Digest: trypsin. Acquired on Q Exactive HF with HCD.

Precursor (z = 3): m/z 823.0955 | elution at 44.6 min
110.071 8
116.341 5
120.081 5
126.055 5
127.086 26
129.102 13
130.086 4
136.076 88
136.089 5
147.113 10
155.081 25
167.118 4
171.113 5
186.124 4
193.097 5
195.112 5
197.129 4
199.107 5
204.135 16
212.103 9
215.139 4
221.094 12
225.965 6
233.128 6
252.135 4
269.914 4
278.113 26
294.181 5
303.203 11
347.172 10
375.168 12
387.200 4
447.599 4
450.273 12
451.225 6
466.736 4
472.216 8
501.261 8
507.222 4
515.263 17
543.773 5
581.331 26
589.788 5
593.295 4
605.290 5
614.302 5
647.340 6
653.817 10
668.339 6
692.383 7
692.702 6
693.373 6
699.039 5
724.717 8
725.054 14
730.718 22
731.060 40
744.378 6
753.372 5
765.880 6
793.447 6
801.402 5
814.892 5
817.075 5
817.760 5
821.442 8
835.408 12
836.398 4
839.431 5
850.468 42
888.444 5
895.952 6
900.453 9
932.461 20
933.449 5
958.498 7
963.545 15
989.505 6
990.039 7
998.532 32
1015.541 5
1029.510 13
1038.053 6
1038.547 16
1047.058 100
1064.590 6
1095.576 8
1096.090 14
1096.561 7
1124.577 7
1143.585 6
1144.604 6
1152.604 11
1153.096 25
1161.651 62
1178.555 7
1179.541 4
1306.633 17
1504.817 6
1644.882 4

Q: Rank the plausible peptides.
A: YGGPPPVSAHSGAQPTIGTEIFVGK
Estimated confidence: confident, 99%

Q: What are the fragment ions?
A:
y1: 147.113
y2: 204.135
y3: 303.203
y4: 450.273
y7: 793.447
y8: 850.468
y9: 963.545
y10: 1064.590
y11: 1161.651
y11++: 581.331
y15: 1504.817
y16++: 821.442
y18++: 900.453
y20++: 998.532
y21++: 1047.058
y22++: 1095.576
y24++: 1152.604
b2: 221.094
b3: 278.113
b4: 375.168
b5: 472.216
b7: 668.339
b13: 1178.555
b13++: 589.788
b14: 1306.633
b14++: 653.817
b19++: 888.444
y1-H2O: 129.102
y1-NH3: 130.086
y2-H2O: 186.124
y11-NH3: 1144.604
y15-NH3++: 744.378
y20-H2O++: 989.505
y21-H2O++: 1038.053
y21-NH3++: 1038.547
y24-H2O++: 1143.585
a2: 193.097
a4: 347.172
parent-H2O+++: 817.075
GP-CO internal: 127.086
GP internal: 155.081
PP-CO internal: 167.118
IG internal: 171.113
PP internal: 195.112
PV internal: 197.129
PT internal: 199.107
GGP internal: 212.103
TI internal: 215.139
GPP internal: 252.135
PPV internal: 294.181
imm(H): 110.071
imm(F): 120.081
imm(Y): 136.076
y24++ 13C: 1153.096